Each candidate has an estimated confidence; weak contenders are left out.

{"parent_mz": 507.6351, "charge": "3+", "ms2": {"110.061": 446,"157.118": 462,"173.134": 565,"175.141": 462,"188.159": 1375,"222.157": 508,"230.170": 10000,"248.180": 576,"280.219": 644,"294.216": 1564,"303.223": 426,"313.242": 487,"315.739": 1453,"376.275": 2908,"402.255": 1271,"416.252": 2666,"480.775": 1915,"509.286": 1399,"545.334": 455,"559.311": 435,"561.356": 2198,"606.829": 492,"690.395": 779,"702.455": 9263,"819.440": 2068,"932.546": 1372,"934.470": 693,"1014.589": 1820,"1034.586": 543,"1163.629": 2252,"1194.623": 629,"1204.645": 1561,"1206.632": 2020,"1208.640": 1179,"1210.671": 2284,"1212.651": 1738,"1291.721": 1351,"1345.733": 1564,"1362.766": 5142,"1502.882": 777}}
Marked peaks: 376.275 -> y1 +K[+229.1629], 561.356 -> y3 +GQ, 690.395 -> y4 +E, 819.440 -> y5 +E, 934.470 -> y6 +D, 294.216 -> b1++ +[+229.1629]-K[+229.1629], 702.455 -> b2 +D, 416.252 -> b3++ +E, 480.775 -> b4++ +E, 509.286 -> b5++ +G, 230.170 -> whole tag
First choice: [+229.1629]-K[+229.1629]DEEGQK[+229.1629]
P(correct): 99%
Other candidates: none
Mods: a TMT 6/10/11-plex tag on the N-terminus, a TMT 6/10/11-plex tag on K1 and a TMT 6/10/11-plex tag on K7
Chemical formula: C57[13C]12H116N13[15N]3O21
Precursor error: +1.3 ppm
Matched intensity: 51%
Organism: Homo sapiens
Order taken from the database: none

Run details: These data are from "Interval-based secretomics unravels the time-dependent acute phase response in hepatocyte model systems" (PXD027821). Biological source: Homo sapiens. Sample conditions: material: secretome (cell culture supernatant). Cleaved with trypsin. The measurements were made on Q Exactive.